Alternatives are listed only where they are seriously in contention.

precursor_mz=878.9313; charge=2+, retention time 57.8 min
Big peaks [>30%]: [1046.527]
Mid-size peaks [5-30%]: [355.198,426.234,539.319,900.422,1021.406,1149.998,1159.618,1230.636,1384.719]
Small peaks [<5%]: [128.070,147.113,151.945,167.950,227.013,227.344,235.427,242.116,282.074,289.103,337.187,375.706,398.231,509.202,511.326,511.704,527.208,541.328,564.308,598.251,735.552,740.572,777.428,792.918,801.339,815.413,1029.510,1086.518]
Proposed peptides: {"VVTGGSSGIGKCIAIECY": 0.55}
Peak assignments:
509.202 → y4-H2O
527.208 → y4
598.251 → y5
815.413 → b10
1029.510 → b12-NH3
1046.527 → b12
1159.618 → b13
1230.636 → b14

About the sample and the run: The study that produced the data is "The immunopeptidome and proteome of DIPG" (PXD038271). organism=Homo sapiens. Conditions of this sample: strain: SU-DIPG38; material: cultured cells; health: diffuse intrinsic pontine glioma; medium: tumor stem medium; extract: HLA-A2 peptide pull-down (BB7.2); method: Q Exactive Plus, nanoLC-MS/MS DDA. Sample preparation did not include digestion with a protease.